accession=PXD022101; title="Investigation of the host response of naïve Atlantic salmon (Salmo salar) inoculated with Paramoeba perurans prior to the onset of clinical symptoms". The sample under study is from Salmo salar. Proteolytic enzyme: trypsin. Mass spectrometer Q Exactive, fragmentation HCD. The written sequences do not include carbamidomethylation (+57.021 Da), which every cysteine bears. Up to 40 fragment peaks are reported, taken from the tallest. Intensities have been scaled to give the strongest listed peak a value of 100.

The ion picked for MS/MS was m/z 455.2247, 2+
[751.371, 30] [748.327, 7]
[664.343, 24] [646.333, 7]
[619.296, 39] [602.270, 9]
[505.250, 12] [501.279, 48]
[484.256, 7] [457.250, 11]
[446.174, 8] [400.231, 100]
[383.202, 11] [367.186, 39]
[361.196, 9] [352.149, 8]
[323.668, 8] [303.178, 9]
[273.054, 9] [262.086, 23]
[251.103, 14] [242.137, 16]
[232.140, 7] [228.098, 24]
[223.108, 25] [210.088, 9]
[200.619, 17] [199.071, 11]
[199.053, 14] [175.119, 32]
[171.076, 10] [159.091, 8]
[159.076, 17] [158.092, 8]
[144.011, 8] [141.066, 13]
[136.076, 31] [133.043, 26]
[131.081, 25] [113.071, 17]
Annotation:
131.081	a2
136.076	imm Y
141.066	b2-H2O
158.092	y1-NH3
159.076	b2
175.119	y1
200.619	y4(2+)
223.108	internal SY-CO
228.098	b3-H2O
232.140	y2
242.137	y5-H2O(2+)
251.103	internal SY
303.178	y3
323.668	y6-H2O(2+)
352.149	internal TSY
367.186	y7-H2O(2+)
383.202	y4-NH3
400.231	y4
484.256	y5-NH3
501.279	y5
646.333	y6-H2O
664.343	y6
751.371	y7
Putative peptide: GTSYTPAGR [99%]
Mods: none; Elemental formula: C38H60N12O14; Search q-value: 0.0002; Measured neutral mass: 908.435 Da; Order taken from the database: G1-T2